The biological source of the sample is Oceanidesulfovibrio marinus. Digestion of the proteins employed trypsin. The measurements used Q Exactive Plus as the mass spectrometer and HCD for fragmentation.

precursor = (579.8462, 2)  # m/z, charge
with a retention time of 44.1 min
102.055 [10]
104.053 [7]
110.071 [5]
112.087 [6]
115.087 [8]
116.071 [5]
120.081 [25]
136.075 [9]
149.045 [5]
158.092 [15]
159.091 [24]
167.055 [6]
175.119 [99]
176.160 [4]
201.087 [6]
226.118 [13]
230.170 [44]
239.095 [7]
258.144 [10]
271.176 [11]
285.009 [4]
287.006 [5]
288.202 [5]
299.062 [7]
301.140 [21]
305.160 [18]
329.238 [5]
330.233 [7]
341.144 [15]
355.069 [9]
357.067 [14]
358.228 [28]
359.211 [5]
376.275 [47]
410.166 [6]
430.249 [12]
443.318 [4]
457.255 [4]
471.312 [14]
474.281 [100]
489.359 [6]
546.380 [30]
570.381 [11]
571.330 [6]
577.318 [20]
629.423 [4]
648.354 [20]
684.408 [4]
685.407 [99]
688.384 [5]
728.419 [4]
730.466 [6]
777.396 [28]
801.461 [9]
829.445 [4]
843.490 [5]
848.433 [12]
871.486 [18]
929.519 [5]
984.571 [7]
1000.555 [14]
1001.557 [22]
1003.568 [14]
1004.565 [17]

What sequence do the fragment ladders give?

Neutral mass 1157.678 Da (precursor m/z 579.8462, 2+).

Starting from water plus a proton (19.018), the y series reads from the C-terminus:
y1 175.119: +156.101 = R
y2 288.202: +113.083 = L/I
y3 474.281: +186.079 = W
y(n) 801.461: +327.180 = residues not identified by this step
The last y ion falls 357.22 short of MH+, which corresponds to Q with the terminal +229.16

b series read N-terminus first; origin at a proton (1.007):
b1 358.228: +357.221 = Q with the terminal +229.16
b2 471.312: +113.084 = L/I
b3 570.381: +99.069 = V
b4 685.407: +115.026 = D
b5 871.486: +186.079 = W
b6 984.571: +113.085 = L/I
Remainder from the last b ion to MH+ minus water: 156.10 = R

matched_peptide = (+229.16)-QIVDWLR; calculated_mass = 1157.676 Da. Telling L from I takes more than these masses.

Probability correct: 99%
Peak assignments: 112.087 imm. R-NH3; 158.092 y1-NH3; 159.091 imm. W; 175.119 y1; 230.170 whole tag; 271.176 y2-NH3; 288.202 y2; 330.233 a1; 358.228 b1; 443.318 a2; 457.255 y3-NH3; 471.312 b2; 474.281 y3; 570.381 b3; 571.330 prec-NH3(2+); 685.407 b4; 801.461 y6; 843.490 a5; 871.486 b5; 984.571 b6
Probably mixed in: (+229.16)-EAFAEAPQDSFVTM(+15.99)GIK(+229.16)/4 at m/z 579.56, with 376.275 y1; 430.249 b2; 489.359 y2; 546.380 y3; 577.318 b3; 648.354 b4; 777.396 b5; 848.433 b6